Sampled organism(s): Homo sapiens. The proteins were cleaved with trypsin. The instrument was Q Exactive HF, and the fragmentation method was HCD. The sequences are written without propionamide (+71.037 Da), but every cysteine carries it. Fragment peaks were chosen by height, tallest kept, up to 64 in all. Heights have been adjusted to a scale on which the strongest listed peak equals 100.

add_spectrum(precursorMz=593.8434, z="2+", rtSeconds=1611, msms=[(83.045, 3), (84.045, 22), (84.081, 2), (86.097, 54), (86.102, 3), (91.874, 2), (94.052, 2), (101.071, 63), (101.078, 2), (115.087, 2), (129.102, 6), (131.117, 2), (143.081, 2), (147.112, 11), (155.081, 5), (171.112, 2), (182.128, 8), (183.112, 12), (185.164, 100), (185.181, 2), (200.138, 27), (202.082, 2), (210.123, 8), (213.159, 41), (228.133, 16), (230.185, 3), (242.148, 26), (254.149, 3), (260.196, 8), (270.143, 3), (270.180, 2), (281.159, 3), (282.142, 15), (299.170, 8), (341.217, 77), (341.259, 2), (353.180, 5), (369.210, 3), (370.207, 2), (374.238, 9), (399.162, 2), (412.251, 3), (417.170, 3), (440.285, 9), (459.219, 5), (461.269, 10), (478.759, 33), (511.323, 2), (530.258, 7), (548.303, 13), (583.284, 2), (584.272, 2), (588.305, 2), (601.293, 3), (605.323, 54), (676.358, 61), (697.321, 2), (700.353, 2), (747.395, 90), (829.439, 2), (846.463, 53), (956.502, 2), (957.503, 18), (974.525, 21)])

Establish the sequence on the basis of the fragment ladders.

The precursor m/z of 593.8434 at charge 2+ translates to a neutral mass of 1185.672 Da.

y series, C-terminal residue first, counted from water plus a proton (19.018):
y1 147.112: +128.094 = K
y2 260.196: +113.084 = L/I
y3 374.238: +114.042 = N
y4 461.269: +87.031 = S
y5 548.303: +87.034 = S
y6 605.323: +57.020 = G
y7 676.358: +71.035 = A
y8 747.395: +71.037 = A
y9 846.463: +99.068 = V
y10 974.525: +128.062 = Q
Beyond the last y ion, up to the whole peptide (MH+): 212.15 = a mass that would fit L/I + V

b series, N-terminal residue first, counted from a proton (1.007):
b2 213.159: +212.152 = a mass that would fit L/I + V
b3 341.217: +128.058 = Q
b4 440.285: +99.068 = V
b5 511.323: +71.038 = A

From these steps alone: [212.152 Da]QVAAGSSNLK. L stands for leucine or isoleucine, which have the same mass.

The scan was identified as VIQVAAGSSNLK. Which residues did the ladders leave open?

212.152: VI, 212.152 by calculation
Calculated mass 1185.672 Da; observed 1185.672 Da.

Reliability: 99%
Identified fragments: 84.05 -> Q-NH3 immonium | 84.08 -> K-NH3 immonium | 86.10 -> L/I immonium | 101.07 -> Q immonium | 115.09 -> internal AA-CO | 129.10 -> y1-H2O+ | 143.08 -> internal AA | 147.11 -> y1+ | 171.11 -> internal VA | 185.16 -> a2+ | 200.14 -> internal QV-CO | 202.08 -> internal SN | 213.16 -> b2+ | 228.13 -> internal QV | 242.15 -> internal IQ | 260.20 -> y2+ | 299.17 -> internal QVA | 341.22 -> b3+ | 370.21 -> internal QVAA | 374.24 -> y3+ | 412.25 -> internal IQVA | 440.29 -> b4+ | 461.27 -> y4+ | 478.76 -> y10-H2O++ | 511.32 -> b5+ | 548.30 -> y5+ | 605.32 -> y6+ | 676.36 -> y7+ | 747.40 -> y8+ | 829.44 -> y9-NH3+ | 846.46 -> y9+ | 957.50 -> y10-NH3+ | 974.53 -> y10+